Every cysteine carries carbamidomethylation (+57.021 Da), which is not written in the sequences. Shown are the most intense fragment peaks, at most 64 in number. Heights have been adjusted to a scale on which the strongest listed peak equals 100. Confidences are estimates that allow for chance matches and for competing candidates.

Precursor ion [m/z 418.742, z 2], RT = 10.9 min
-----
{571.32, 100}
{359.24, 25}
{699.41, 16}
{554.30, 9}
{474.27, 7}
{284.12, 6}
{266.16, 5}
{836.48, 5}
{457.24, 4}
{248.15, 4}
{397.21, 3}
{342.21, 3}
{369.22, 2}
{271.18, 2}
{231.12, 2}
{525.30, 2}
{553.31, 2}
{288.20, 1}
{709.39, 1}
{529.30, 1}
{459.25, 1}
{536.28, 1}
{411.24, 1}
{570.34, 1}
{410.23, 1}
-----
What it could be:
#1 HKPDALR 0.99
Formula: C36H61N13O10; Calculated monoisotopic mass: 835.4664 Da; Bonds covered: 5 of 6; From protein: Glutamine synthetase (glnA3, A0A0H3CCN7); Observed mass: 835.469 Da
What each peak is:
-----
{571.32, 100} y5
{359.24, 25} y3
{699.41, 16} y6
{554.30, 9} y5-NH3
{474.27, 7} y4
{284.12, 6} internal PDA
{266.16, 5} b2
{836.48, 5} parent
{457.24, 4} y4-NH3
{248.15, 4} b2-H2O
{397.21, 3} internal PDAL
{342.21, 3} y3-NH3
{369.22, 2} unknown
{271.18, 2} y2-NH3
{231.12, 2} unknown
{525.30, 2} unknown
{553.31, 2} y5-H2O
{288.20, 1} y2
{709.39, 1} unknown
{529.30, 1} unknown
{459.25, 1} unknown
{536.28, 1} unknown
{411.24, 1} unknown
{570.34, 1} unknown
{410.23, 1} parent-NH3++
-----

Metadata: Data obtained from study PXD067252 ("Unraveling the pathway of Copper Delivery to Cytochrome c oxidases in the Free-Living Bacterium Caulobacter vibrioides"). Organism: Caulobacter vibrioides NA1000. The sample: strain: NA1000; material: whole cells. enzyme=trypsin. Measured on timsTOF Pro.